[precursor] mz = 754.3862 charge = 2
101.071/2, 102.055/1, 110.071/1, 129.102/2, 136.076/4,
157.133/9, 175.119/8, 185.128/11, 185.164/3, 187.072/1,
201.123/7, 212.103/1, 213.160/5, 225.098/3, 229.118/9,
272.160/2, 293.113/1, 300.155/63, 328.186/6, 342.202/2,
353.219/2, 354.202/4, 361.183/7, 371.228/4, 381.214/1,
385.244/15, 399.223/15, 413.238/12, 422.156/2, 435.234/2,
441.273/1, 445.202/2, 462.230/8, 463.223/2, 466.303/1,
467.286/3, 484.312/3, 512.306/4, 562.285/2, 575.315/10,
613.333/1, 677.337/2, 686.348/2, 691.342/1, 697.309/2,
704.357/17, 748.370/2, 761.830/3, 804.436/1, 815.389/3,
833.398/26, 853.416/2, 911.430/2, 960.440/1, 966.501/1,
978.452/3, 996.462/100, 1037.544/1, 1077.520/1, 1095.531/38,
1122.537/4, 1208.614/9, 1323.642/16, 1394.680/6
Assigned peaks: y1+ +R 175.119, y3+ +GE 361.183, y4+ +T 462.230, y5+ +L 575.315, y6+ +E 704.357, y7+ +E 833.398, y8+ +Y 996.462, y9+ +V 1095.531, y10+ +L 1208.614, y11+ +D 1323.642, y12+ +A 1394.680, b2+ +IA 185.128, b3+ +D 300.155, b4+ +L 413.238, b5+ +V 512.306, y4-NH3+ 445.202, y6-H2O+ 686.348, y7-H2O+ 815.389, y8-H2O+ 978.452, y9-H2O+ 1077.520, a2+ 157.133, a3+ 272.160, a4+ 385.244, a5+ 484.312, int LV-CO 185.164, int AD 187.072, int DL-CO 201.123, int LV 213.160, int DL 229.118, int YE 293.113, int DLV 328.186, int ADLV 399.223, int YEE 422.156, Imm-E 102.055, Imm-Y 136.076
Possible sequences:
  IADLVYEELTGER | 0.99
Mods: none | Monoisotopic mass: 1506.7566 Da | Bonds covered: 11 of 12 | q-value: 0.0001 | Protein: Tol-Pal system protein TolB (tolB, Q9KR11) | Organism: Vibrio cholerae | Neutral mass: 1506.758 Da

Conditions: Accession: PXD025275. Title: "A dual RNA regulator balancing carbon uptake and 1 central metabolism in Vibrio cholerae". Taxonomy: Vibrio cholerae O1 biovar El Tor str. N16961. The sample: material: cell lysate immunoprecipitate; genotype: wild type with empty vector control; treatment: anti-FLAG pull-down; medium: LB; time: mid-log phase. Digest: trypsin. Mass spectrometer: Q Exactive Plus. Fragmentation method: HCD.